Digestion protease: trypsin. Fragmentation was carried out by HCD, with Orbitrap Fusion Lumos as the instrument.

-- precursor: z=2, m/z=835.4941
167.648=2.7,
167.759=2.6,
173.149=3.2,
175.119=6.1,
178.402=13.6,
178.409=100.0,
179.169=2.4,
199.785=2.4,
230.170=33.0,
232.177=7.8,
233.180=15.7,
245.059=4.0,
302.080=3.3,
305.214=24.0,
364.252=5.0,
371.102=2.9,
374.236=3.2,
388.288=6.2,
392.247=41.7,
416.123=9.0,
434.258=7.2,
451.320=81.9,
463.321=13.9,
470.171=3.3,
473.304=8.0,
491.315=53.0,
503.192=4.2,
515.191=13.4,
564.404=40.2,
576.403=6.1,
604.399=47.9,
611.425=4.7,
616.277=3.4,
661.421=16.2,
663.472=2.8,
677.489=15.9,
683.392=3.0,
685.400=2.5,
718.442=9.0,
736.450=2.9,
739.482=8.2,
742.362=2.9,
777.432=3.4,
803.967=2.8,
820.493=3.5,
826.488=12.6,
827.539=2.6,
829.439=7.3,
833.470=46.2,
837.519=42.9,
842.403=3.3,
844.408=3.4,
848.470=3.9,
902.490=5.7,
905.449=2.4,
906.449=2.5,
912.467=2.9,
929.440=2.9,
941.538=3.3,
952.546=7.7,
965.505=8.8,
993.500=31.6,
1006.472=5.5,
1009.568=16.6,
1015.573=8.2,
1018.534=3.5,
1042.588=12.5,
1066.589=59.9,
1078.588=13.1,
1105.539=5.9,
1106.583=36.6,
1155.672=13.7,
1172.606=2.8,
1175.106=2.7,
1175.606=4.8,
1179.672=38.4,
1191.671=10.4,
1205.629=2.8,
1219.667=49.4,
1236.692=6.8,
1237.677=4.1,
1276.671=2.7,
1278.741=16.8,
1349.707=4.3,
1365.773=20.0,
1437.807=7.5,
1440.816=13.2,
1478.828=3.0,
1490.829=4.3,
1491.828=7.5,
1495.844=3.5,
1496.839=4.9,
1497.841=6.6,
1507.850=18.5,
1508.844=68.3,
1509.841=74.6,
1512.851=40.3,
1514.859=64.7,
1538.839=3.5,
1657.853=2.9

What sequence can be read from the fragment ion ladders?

At charge 2+, a precursor m/z of 835.4941 gives a neutral mass of 1668.974 Da.

y ladder, starting at 19.018 for water plus a proton, read from the C-terminus:
y1 451.320: +432.302 = K(+304.21)
y2 564.404: +113.084 = L/I
y3 677.489: +113.085 = L/I
y4 837.519: +160.030 = C(+57.02)
y5 952.546: +115.027 = D
y6 1009.568: +57.022 = G
y7 1066.589: +57.021 = G
y8 1179.672: +113.083 = L/I
y9 1278.741: +99.069 = V
Intact peptide (MH+) less the final y ion: 391.24 = S with the terminal +304.21

b series from the N-terminal end, starting value H+ (1.007):
b1 392.247: +391.240 = S with the terminal +304.21
b2 491.315: +99.068 = V
b3 604.399: +113.084 = L/I
b4 661.421: +57.022 = G
b5 718.442: +57.021 = G
b6 833.470: +115.028 = D
b7 993.500: +160.030 = C(+57.02)
b8 1106.583: +113.083 = L/I
b9 1219.667: +113.084 = L/I
From: last b ion; to: whole peptide (MH+ - H2O); difference: 432.30 = K(+304.21)

Record: peptide [TMTpro]-SVLGGDC[Carbamidomethyl]LLK[TMTpro], matched; mass 1668.973 Da, calculated. Note that the steps do not separate L from I.

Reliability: near certain
Marked peaks: 451.320: y1, 564.404: y2, 677.489: y3, 837.519: y4, 952.546: y5, 1009.568: y6, 1066.589: y7, 1179.672: y8, 1278.741: y9, 392.247: b1, 491.315: b2, 604.399: b3, 661.421: b4, 718.442: b5, 833.470: b6, 993.500: b7, 1106.583: b8, 1219.667: b9, 820.493: y4-NH3, 473.304: b2-H2O, 364.252: a1, 463.321: a2, 576.403: a3, 965.505: a7, 1078.588: a8, 1191.671: a9, 826.488: precursor-H2O 2+, 305.214: whole tag